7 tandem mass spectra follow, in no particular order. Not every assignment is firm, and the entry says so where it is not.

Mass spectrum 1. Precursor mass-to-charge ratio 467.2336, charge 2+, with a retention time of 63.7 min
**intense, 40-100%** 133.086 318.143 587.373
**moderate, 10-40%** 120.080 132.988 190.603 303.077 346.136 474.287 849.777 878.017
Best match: no reliable match

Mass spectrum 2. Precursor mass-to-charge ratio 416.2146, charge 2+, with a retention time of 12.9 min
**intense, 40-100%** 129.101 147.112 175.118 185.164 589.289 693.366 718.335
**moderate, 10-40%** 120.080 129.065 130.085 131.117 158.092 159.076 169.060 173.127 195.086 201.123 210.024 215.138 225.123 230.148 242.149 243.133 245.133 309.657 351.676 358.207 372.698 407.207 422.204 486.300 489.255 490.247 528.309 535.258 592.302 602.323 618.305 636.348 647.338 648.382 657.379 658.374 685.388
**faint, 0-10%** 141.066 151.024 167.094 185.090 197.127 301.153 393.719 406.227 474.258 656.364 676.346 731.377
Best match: unassigned

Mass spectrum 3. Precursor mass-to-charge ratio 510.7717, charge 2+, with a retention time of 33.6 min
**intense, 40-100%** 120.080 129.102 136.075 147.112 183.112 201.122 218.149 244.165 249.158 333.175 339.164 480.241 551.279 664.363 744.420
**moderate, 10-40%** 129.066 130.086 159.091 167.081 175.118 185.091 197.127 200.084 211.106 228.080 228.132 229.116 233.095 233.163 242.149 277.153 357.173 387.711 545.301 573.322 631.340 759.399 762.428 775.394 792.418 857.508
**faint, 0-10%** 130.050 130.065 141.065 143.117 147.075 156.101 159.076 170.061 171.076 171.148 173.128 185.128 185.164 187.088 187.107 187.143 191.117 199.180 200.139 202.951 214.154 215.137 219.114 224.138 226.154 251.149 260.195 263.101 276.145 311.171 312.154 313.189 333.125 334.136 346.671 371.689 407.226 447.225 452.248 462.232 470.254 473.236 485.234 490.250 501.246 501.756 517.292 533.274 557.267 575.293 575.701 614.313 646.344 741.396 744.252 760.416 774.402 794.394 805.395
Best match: none found

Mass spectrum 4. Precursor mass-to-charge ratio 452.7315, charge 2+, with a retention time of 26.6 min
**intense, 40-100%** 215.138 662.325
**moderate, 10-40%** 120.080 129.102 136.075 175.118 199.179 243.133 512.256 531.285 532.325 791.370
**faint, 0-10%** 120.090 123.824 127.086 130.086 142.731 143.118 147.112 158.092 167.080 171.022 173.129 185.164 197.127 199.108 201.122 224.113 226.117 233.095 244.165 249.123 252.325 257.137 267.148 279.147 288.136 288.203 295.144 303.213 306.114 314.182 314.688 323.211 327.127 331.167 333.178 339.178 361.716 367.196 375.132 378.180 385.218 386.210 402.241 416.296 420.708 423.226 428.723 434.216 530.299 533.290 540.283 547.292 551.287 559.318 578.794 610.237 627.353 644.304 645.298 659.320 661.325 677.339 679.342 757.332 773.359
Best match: LEMENLR
Posterior probability: 0.98
Annotated peaks: y1-NH3 at 158.092, y1 at 175.118, a2 at 215.138, b2 at 243.133, y2 at 288.203, internal MEN at 375.132, y3-NH3 at 385.218, y3 at 402.241, y4 at 531.285, y5-NH3 at 645.298, y5 at 662.325, y6-H2O at 773.359, y6 at 791.370

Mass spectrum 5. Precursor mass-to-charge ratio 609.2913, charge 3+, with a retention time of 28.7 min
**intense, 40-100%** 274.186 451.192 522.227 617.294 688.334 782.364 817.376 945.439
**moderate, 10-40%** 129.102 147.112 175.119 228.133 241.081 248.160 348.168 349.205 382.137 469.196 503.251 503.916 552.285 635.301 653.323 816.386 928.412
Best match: EPGNAALEVQEANNDVR
Posterior probability: 0.99
Annotated peaks: y1 at 175.119, internal VQ at 228.133, y2 at 274.186, b5-H2O at 451.192, b5 at 469.196, y4 at 503.251, b6-H2O at 522.227, y5 at 617.294, y11-NH3++ at 635.301, b7 at 653.323, y6 at 688.334, b8 at 782.364, y7 at 817.376, y8-NH3 at 928.412, y8 at 945.439

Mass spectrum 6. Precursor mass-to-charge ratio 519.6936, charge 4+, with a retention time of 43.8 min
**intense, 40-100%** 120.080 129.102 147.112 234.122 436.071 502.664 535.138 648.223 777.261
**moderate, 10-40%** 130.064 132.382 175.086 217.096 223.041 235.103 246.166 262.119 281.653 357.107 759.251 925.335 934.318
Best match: no confident match

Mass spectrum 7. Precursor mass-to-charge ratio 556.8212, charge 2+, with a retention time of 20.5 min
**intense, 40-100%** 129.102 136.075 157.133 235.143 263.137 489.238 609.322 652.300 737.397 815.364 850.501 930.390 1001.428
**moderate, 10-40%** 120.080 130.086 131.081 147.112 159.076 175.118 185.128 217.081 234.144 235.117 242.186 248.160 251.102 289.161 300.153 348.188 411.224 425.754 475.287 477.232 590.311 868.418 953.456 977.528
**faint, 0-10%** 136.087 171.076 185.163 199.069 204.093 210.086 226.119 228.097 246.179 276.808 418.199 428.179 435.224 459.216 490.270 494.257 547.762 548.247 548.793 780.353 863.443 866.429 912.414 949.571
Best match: YVLKPTYTK
Posterior probability: 0.90
Annotated peaks: y1-H2O at 129.102, y1-NH3 at 130.086, Y immonium at 136.075, y1 at 147.112, a2 at 235.143, y2 at 248.160, b2 at 263.137, y3 at 411.224, y7++ at 425.754, y8++ at 475.287, y4-H2O at 494.257, y5 at 609.322, y7 at 850.501, y8 at 949.571

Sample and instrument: Taxon: Caenorhabditis elegans. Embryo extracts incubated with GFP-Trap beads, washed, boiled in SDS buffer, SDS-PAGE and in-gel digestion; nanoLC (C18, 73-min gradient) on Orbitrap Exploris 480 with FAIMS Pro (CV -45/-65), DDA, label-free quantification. The sample: material: embryos; treatment: heat stress (26 °C); extract: GFP-Trap immunoprecipitation. Enzymatic digestion was performed using trypsin. Tandem mass spectra were obtained on Orbitrap Exploris 480 by means of HCD fragmentation.